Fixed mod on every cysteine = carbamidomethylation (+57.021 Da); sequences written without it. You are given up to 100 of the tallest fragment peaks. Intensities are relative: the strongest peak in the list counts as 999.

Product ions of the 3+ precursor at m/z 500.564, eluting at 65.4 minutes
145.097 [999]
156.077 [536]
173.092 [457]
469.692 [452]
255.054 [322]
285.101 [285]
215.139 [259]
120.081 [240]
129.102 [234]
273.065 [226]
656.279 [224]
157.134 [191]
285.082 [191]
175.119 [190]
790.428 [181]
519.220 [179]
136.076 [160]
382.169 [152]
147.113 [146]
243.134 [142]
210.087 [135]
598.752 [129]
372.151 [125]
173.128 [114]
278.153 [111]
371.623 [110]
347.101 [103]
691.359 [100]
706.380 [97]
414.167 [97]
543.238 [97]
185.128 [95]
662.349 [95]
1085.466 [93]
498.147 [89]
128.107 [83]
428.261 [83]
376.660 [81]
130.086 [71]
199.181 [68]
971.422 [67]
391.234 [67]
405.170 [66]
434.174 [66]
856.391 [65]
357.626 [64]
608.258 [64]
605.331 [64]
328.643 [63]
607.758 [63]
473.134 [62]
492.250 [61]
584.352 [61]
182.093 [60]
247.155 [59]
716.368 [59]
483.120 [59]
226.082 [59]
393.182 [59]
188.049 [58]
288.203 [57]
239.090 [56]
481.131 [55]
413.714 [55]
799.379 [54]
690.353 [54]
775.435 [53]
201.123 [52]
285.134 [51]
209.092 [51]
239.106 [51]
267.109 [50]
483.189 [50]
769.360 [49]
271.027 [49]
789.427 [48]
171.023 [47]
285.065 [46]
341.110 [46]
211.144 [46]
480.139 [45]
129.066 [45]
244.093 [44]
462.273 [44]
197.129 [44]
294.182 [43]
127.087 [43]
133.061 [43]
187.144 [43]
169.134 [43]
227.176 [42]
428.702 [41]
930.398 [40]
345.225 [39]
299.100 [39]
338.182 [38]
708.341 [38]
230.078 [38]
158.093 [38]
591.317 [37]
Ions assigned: 145.10 a2 | 156.08 y1 | 173.09 b2 | 120.08 immonium F | 656.28 y5 | 519.22 y4 | 598.75 y10-H2O^2 | 372.15 y3 | 543.24 y9^2 | 1085.47 y9 | 971.42 y8 | 856.39 y7 | 608.26 y10^2 M+1 | 328.64 y5^2 | 607.76 y10^2 | 267.11 y2-H2O | 769.36 y6 | 428.70 y7^2 | 338.18 internal SLH
Sequences that fit:
1) TALENDSLHFSEH | 99%
Modifications: none
Elemental formula: C64H94N18O24
Calculated mass: 1498.6688 Da
Share of listed intensity explained: 33%
Species: Homo sapiens
Cleavage: one end was not made by the enzyme
Order not shown by the fragments: T1-A2, S11-E12

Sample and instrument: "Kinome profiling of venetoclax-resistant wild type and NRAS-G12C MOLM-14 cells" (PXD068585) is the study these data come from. Organism: Homo sapiens. Conditions of this sample: strain: MOLM-14; material: cells; genotype: NRAS G12C; extract: multiplexed kinase inhibitor bead enrichment. Digestion was done with trypsin. The peptide ions were fragmented by HCD; the mass spectrometer was Q Exactive HF.